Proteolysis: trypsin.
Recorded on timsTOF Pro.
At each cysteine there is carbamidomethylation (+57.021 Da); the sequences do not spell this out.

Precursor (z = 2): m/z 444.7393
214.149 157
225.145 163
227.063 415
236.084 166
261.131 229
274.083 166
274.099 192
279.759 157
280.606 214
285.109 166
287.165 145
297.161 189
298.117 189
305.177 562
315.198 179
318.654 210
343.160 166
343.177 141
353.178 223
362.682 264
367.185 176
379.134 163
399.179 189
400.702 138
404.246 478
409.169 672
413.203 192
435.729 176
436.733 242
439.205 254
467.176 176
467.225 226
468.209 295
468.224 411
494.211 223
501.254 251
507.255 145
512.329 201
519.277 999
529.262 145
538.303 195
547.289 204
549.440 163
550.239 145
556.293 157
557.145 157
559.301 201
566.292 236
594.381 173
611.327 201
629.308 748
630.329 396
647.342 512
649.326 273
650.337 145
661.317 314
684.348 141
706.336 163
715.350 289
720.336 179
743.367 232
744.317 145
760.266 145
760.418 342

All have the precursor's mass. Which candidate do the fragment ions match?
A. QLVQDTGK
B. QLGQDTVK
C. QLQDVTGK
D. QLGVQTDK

Final answer: C, QLQDVTGK. Matched ions (b and y): 3 for A, 2 for B, 5 for C and 2 for D.

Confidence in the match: high, 98%
Assigned peaks: 305.18 = y3, 343.16 = int(QDV), 353.18 = b3-NH3, 404.25 = y4, 467.23 = b4-H2O, 468.21 = b4-NH3, 519.28 = y5, 566.29 = b5-H2O, 647.34 = y6, 760.42 = y7